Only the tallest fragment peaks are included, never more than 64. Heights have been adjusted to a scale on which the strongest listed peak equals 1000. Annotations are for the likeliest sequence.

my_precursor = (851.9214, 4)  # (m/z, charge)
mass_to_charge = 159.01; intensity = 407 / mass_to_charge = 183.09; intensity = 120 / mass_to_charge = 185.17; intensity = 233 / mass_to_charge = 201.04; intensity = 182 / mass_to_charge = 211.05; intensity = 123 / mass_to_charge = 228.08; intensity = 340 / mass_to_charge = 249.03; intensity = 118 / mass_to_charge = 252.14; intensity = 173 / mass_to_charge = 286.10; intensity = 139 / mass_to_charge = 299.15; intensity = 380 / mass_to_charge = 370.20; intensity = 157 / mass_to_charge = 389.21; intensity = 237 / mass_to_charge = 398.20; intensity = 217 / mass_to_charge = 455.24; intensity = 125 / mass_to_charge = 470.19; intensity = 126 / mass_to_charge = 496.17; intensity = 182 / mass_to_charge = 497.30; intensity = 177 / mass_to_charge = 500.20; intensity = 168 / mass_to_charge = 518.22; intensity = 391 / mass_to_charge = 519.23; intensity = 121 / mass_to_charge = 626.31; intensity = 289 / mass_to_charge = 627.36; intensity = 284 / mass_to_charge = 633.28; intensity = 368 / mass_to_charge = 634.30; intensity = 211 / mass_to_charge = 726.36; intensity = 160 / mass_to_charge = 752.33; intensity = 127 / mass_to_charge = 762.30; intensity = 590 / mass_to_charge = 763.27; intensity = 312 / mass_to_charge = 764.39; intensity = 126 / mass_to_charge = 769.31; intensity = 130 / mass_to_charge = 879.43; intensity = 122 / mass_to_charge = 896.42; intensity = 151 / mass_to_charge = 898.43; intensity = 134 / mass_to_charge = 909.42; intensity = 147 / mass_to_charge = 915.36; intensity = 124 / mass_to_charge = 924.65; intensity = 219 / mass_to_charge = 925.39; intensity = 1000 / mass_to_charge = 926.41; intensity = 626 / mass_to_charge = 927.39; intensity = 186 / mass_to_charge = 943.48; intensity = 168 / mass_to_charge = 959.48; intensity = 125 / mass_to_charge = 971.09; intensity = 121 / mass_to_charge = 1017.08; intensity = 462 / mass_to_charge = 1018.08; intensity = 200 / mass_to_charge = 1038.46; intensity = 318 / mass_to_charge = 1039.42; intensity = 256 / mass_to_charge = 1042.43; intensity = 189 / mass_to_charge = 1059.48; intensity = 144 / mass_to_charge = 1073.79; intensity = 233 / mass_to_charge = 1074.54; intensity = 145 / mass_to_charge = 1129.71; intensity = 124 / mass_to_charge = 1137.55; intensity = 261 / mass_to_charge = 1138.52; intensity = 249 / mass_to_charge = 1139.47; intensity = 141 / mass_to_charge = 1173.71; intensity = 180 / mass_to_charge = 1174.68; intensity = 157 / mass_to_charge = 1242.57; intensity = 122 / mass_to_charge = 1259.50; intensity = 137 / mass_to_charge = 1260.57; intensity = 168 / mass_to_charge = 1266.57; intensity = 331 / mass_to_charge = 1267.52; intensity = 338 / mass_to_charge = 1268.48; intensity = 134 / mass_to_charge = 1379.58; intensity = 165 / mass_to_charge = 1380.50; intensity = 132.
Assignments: [(185.17, "y1"), (389.21, "y3"), (518.22, "y4"), (633.28, "y5"), (762.30, "y6"), (925.39, "y7"), (1038.46, "y8"), (1137.55, "y9"), (1266.57, "y10"), (1379.58, "y11"), (909.42, "y15(2+)"), (1017.08, "y17(2+)"), (1073.79, "y18(2+)"), (1173.71, "y20(2+)"), (228.08, "b2"), (299.15, "b3"), (398.20, "b4"), (726.36, "b7"), (1059.48, "b9"), (1259.50, "b11"), (500.20, "y4-18"), (211.05, "b2-17"), (1042.43, "b9-17"), (1242.57, "b11-17"), (370.20, "a4"), (159.01, "immonium W"), (519.23, "y4 M+1"), (763.27, "y6 M+1"), (926.41, "y7 M+1"), (1039.42, "y8 M+1"), (1380.50, "y11 M+1")]
Possible sequences:
  LNAVVNDFWAEISESVDK[+8.0142]IEVLYEDEGFR[+10.0083] (99%)
Modifications: a heavy SILAC label on K18 and a heavy SILAC label on R29
Chemical formula: C141[13C]12H228N30[15N]6O51
Theoretical neutral mass: 3403.6579 Da
Mass error: -0.4 ppm
Share of listed intensity explained: 62%
Bond coverage: 18 of 28
Protein: 26S proteasome non-ATPase regulatory subunit 1 (PSMD1, Q99460)
Location: 27-55
Precursor neutral mass: 3403.656 Da
Stretches of unproven order: L1-N2, V5-D7, F8-W9, A10-E11, S13-E14, S15-K18, G27-F28

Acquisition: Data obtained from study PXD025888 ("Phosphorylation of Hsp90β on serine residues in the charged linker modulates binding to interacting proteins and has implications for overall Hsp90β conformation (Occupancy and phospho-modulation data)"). Taxon: Homo sapiens. The peptides were measured on Orbitrap Fusion. Expect fragment mass errors of up to 0.5 m/z.